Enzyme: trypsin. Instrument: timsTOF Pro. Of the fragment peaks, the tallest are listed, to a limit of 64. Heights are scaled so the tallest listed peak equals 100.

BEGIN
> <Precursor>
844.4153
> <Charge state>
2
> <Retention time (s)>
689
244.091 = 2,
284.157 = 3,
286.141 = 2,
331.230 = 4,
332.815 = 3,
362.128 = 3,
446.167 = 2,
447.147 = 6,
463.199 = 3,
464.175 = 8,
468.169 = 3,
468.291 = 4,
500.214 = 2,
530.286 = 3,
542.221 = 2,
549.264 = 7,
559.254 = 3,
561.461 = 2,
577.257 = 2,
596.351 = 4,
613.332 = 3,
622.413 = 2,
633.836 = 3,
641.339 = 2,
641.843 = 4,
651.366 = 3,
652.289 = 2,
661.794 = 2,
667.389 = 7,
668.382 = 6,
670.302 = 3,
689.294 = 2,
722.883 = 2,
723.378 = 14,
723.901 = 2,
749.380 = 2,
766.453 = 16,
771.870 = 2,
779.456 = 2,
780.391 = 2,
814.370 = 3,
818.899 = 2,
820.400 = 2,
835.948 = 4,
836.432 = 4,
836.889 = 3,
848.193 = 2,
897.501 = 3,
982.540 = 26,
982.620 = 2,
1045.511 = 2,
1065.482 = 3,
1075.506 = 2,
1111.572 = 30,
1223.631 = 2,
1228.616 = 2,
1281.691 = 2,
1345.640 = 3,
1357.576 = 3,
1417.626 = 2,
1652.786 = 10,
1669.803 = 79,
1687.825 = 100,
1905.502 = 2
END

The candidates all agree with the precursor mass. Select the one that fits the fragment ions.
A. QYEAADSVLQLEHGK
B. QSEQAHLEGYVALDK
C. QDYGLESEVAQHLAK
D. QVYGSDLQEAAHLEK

Candidate C, QDYGLESEVAQHLAK.

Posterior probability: 0.99
Fragment annotation:
- b2, 244.091
- y3, 331.230
- b4-H2O, 446.167
- b4-NH3, 447.147
- b4, 464.175
- y4, 468.291
- a5, 549.264
- b5-H2O, 559.254
- b5, 577.257
- y5, 596.351
- y12^2+, 641.339
- y6, 667.389
- b12-H2O^2+, 670.302
- y13^2+, 722.883
- y7, 766.453
- y14-NH3^2+, 771.870
- y14^2+, 780.391
- y9, 982.540
- y10, 1111.572
- y12, 1281.691
- b12, 1357.576
- p, 1687.825